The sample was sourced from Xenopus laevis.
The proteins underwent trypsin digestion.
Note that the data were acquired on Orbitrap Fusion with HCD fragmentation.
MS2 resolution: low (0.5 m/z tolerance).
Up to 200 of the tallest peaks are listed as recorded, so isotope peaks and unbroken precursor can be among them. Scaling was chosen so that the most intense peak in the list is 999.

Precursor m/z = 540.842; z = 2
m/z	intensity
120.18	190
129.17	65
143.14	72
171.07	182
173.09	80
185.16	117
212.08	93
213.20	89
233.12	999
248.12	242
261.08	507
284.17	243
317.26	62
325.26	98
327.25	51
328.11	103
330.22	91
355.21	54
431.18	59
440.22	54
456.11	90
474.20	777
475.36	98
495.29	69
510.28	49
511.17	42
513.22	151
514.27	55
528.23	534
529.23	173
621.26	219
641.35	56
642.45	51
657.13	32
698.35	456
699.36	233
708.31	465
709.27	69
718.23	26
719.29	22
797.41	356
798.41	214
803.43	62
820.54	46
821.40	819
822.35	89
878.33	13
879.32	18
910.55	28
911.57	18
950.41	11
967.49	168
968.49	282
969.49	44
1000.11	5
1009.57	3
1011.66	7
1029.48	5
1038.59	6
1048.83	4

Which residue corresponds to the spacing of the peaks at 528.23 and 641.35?
The gap amounts to 113.12; the matching residue is leucine or isoleucine (L/I) at residue mass 113.08.

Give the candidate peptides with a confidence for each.
IGIVGLPNIGK - 0.99

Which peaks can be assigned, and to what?
y1-H2O = 129.17, a2 = 143.14, b2 = 171.07, b3 = 284.17, y3 = 317.26, a4 = 355.21, y4 = 431.18, b5 = 440.22, y5-H2O = 510.28, y5 = 528.23, y5 isotope = 529.23, y6 = 641.35, y7 = 698.35, y7 isotope = 699.36, y8 = 797.41, y8 isotope = 798.41, y9 = 910.55, y9 isotope = 911.57, y10 = 967.49

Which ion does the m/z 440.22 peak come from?
At m/z 440.22: b5, corresponding to the first 5 residues (IGIVG), charge 1+.

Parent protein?
Obg-like ATPase 1 (ola1, Q7ZWM6), residues 25 to 35.

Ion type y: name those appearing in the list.
y3, y4, y5, y6, y7, y8, y9 and y10.